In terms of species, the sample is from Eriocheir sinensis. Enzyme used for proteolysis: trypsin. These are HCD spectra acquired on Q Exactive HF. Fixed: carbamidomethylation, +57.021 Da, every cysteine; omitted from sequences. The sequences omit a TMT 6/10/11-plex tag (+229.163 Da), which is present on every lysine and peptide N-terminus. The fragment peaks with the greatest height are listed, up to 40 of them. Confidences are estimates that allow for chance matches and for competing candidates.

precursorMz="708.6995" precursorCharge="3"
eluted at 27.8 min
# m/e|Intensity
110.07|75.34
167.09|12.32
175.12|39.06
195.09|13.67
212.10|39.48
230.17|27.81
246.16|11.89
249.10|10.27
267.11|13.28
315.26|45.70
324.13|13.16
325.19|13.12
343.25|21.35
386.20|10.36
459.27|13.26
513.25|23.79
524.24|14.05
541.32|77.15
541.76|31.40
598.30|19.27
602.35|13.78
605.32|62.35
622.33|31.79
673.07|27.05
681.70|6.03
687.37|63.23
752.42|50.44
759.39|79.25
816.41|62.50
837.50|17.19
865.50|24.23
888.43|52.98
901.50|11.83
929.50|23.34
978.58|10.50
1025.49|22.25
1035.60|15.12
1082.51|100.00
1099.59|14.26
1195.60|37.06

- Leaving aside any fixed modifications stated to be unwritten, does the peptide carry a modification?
  Yes, it is modified: oxidation on M2.

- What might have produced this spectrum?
  IM(ox)DPNIIGHEHYNVAR 0.99

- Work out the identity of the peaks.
  110.07 = immonium H, 167.09 = GH-CO internal, 175.12 = y(1), 195.09 = GH internal, 212.10 = PN internal, 230.17 = intact tag, 246.16 = y(2), 249.10 = HE-H2O internal, 267.11 = HE internal, 315.26 = a(1), 324.13 = GHE internal, 325.19 = PNI internal, 343.25 = b(1), 459.27 = y(4), 513.25 = y(8)^2+, 541.32 = b(3)-CH4SO, 541.76 = y(9)^2+, 598.30 = y(10)^2+, 605.32 = b(3), 622.33 = y(5), 687.37 = precursor-CH4SO^3+, 752.42 = b(5)-CH4SO, 759.39 = y(6), 816.41 = b(5), 865.50 = b(6)-CH4SO, 888.43 = y(7), 901.50 = a(6), 929.50 = b(6), 978.58 = b(7)-CH4SO, 1025.49 = y(8), 1035.60 = b(8)-CH4SO, 1082.51 = y(9), 1099.59 = b(8), 1195.60 = y(10)

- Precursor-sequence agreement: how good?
  m/z (calc) = 708.7001; error = -0.9 ppm.

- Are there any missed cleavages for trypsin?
  It has none.

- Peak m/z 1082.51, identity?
  m/z 1082.51, ion y(9), the last 9 residues (GHEHYNVAR), charge 1+.

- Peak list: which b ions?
  b1, b3, b5, b6 and b8.